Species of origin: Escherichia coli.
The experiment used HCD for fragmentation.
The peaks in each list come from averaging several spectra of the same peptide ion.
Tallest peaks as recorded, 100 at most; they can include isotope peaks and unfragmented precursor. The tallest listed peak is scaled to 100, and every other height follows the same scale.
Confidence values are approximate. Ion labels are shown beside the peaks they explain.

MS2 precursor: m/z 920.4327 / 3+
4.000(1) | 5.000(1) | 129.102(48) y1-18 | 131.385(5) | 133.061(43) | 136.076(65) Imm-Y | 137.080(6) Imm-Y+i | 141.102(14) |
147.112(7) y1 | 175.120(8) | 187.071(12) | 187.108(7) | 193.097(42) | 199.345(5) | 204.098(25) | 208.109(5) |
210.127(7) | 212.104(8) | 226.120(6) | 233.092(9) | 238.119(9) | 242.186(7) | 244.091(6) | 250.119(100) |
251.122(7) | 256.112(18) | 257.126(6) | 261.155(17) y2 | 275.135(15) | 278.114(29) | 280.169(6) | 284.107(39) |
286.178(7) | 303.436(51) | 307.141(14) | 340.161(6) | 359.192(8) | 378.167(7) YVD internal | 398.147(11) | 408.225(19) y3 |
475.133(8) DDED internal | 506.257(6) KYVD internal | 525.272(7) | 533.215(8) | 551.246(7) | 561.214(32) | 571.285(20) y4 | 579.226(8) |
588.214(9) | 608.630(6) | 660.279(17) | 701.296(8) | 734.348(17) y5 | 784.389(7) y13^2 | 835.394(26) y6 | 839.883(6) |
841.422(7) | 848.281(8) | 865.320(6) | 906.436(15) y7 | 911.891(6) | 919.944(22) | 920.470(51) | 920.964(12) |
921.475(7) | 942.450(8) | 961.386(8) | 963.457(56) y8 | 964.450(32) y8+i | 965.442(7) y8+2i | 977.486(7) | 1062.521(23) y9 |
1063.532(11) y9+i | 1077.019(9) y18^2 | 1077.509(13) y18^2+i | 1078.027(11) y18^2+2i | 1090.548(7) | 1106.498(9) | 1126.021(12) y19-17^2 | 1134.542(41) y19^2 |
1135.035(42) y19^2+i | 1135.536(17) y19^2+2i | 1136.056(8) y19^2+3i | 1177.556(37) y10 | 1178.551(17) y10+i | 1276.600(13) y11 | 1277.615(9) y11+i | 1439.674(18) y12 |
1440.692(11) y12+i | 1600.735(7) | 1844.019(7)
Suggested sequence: GR[+0.9840]NYDDEDILKYVDVGATYYFNK
Estimated probability: 0.95
Other contenders: -
Mods: citrullination on R2
Residues whose order the peaks leave open: G1-Y4, D6-L10